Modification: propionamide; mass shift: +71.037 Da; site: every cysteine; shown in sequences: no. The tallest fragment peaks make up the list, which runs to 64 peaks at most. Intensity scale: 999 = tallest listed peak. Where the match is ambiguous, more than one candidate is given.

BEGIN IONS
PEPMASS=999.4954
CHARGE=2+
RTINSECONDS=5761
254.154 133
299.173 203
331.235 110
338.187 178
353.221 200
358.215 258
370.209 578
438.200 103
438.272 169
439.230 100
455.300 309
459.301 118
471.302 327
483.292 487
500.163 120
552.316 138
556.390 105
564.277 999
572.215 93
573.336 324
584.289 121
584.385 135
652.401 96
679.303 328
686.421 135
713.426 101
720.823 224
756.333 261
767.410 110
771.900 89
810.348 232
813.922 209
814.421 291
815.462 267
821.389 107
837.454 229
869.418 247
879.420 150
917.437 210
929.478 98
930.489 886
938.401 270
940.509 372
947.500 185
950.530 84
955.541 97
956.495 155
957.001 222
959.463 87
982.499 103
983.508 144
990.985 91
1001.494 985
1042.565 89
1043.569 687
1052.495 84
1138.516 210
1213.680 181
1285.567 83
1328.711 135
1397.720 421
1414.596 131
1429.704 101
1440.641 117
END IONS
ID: LLMLIEM[Oxidation]SLQMDPEYR
Confidence: 99%
Not ruled out: none in contention
Chemical formula: C87H144N20O27S3
Precursor mass error: +4.5 ppm
Share of listed intensity explained: 26%
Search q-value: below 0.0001
Protein match: Vesicle-fusing ATPase (NSF, P46459)
Residues: 710-725
Organism: Homo sapiens
Marked peaks: 338.19 y(2), 358.22 b(3), 471.30 b(4), 556.39 a(5), 564.28 y(4), 584.39 b(5), 679.30 y(5), 713.43 b(6), 810.35 y(6), 929.48 b(8)-H2O, 938.40 y(7), 947.50 b(8), 990.99 prec-NH3(2+), 1042.57 b(9)-H2O, 1138.52 y(9), 1285.57 y(10), 1414.60 y(11)

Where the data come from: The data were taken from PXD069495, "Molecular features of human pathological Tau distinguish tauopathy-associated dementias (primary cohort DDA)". Derived from Homo sapiens. Digestion was done with trypsin. For these measurements the instrument was timsTOF Pro.